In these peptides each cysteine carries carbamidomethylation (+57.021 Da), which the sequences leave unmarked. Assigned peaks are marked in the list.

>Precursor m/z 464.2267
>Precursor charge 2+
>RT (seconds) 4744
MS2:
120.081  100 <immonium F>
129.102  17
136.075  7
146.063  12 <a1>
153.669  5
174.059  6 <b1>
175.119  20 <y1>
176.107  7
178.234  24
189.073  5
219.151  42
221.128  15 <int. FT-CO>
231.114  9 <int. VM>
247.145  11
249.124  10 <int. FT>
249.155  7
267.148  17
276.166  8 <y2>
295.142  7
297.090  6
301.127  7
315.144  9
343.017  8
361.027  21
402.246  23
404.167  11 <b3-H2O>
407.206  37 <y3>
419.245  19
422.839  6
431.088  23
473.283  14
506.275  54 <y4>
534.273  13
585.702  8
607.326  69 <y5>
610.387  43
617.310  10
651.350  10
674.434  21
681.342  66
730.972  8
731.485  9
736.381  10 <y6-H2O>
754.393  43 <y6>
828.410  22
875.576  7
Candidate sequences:
- (+42.01)-MFTVMTR: 0.99
PTMs: acetylation on the N-terminus
Chemical formula: C40H66N10O11S2
Theoretical neutral mass: 926.4354 Da
Error: +3.7 ppm
Cleavages seen: 6 of 6
Measured neutral mass: 926.439 Da

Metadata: organism=Mus musculus. The study examines how small extracellular vesicles released by pancreatic beta cells exposed to pro-inflammatory cytokines affect beta-cell function and islet inflammation. Proteomics compared small EVs from cytokine-treated and untreated MIN6 mouse beta cells. Sample details: strain: MIN6; material: small extracellular vesicles from beta cells. The sample was digested using trypsin. Recorded with HCD fragmentation (instrument: Orbitrap Fusion Lumos).